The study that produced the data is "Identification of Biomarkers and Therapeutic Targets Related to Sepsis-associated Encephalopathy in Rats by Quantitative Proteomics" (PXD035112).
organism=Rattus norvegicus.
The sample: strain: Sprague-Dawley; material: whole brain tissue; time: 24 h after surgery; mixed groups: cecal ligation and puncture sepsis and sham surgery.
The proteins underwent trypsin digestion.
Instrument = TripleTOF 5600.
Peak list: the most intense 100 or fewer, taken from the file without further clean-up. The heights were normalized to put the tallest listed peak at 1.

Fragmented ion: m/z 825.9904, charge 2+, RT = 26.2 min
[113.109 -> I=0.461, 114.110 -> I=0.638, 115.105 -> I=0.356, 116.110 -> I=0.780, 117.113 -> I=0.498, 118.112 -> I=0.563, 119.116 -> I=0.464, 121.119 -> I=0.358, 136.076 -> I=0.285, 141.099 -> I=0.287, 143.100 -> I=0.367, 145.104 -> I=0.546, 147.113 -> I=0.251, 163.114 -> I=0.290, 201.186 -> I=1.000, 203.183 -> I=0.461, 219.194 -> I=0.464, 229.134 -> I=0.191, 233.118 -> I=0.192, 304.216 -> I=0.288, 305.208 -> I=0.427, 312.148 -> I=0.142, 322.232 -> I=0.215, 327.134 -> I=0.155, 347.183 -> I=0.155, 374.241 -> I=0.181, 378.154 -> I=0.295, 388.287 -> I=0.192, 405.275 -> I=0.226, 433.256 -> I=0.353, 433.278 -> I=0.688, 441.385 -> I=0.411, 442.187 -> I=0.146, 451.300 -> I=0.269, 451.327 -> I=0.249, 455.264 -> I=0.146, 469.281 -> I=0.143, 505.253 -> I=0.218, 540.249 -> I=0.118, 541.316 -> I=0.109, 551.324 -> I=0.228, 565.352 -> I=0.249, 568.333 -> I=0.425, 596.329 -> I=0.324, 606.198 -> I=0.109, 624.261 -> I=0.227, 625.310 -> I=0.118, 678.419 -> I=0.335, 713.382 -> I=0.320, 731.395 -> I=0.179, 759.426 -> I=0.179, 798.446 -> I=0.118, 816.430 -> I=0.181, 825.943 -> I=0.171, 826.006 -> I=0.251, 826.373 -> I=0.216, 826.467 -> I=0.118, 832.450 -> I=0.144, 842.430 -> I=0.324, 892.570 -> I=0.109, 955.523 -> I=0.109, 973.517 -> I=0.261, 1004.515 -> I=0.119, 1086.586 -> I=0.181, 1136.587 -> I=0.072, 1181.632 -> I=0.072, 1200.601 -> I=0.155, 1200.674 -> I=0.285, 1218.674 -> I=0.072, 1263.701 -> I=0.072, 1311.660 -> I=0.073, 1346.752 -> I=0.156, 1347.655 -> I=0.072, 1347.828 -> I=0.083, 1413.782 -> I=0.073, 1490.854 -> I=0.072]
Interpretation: [iTRAQ8plex]-QYYTLLNK[iTRAQ8plex]
Probability correct: 98%
Chemical formula: C63[13C]14H123N17[15N]2O20; Calculated mass: 1649.9602 Da; Share of listed intensity explained: 43%; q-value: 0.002; Protein's organism: Rattus norvegicus; Measured neutral mass: 1649.966 Da; Order not fixed by the main ion series: T4-L5
Explained peaks: 116.110 -> reporter ion | 433.278 -> b1 | 114.110 -> reporter ion | 118.112 -> reporter ion | 117.113 -> reporter ion | 119.116 -> reporter ion | 113.109 -> reporter ion | 305.208 -> cleaved tag | 568.333 -> a2 | 121.119 -> reporter ion | 115.105 -> reporter ion | 842.430 -> b4-18 | 596.329 -> b2 | 136.076 -> imm(Y) | 1200.674 -> b7 | 973.517 -> b5 | 451.327 -> y1 | 565.352 -> y2 | 405.275 -> a1 | 1086.586 -> b6 | 731.395 -> a3 | 892.570 -> y5 | 955.523 -> b5-18 | 1218.674 -> y7